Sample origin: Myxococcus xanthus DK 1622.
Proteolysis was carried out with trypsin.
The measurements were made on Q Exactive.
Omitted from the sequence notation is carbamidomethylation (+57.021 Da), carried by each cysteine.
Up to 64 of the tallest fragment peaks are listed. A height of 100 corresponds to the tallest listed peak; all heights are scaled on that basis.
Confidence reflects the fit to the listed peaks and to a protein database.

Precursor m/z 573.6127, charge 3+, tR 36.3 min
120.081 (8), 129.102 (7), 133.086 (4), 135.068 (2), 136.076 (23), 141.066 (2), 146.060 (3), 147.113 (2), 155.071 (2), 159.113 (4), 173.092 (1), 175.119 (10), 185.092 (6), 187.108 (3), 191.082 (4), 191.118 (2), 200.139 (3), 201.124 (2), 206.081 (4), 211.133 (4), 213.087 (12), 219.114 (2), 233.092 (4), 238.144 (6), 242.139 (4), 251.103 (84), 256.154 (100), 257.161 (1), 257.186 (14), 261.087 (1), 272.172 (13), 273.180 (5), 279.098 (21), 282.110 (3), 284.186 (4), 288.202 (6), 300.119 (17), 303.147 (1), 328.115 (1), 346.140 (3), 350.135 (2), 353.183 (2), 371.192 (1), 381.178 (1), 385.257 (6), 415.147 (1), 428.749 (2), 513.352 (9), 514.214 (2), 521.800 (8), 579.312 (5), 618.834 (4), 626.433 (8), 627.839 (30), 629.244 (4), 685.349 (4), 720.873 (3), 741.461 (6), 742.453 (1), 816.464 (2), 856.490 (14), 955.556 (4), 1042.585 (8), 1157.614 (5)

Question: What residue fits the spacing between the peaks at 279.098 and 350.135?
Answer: A difference of 71.037 is observed; it matches alanine (A), residue mass 71.037.

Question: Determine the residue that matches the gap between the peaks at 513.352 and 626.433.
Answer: The residue matching the gap of 113.081 is leucine or isoleucine (L/I), residue mass 113.084.

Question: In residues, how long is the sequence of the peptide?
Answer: 15 amino acid residues.

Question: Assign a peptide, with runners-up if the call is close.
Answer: DYADPDSVDDIKLPR (99%)

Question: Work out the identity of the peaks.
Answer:
251.103 → a2
627.839 → y11^2
136.076 → imm. Y
279.098 → b2
300.119 → internal PDS
856.490 → y7
272.172 → y2
213.087 → internal DP
175.119 → y1
513.352 → y4
626.433 → y5
521.800 → y9^2
1042.585 → y9
185.092 → internal DP-CO
385.257 → y3
741.461 → y6
1157.614 → y10
579.312 → y10^2
955.556 → y8
685.349 → y12^2
618.834 → y11-H2O^2
629.244 → internal PDSVDD
159.113 → internal SV-CO
282.110 → internal PDS-H2O
720.873 → y13^2
187.108 → internal SV
428.749 → y7^2
350.135 → b3
514.214 → internal PDSVD
415.147 → internal DPDS
261.087 → b2-H2O
328.115 → internal DPD

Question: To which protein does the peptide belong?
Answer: Vegetative protein (vegA, P07935), residues 146 to 160 (not unique: other genes encoding it, 2).

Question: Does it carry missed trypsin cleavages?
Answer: 1: after K12.

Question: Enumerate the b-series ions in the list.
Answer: b2 and b3.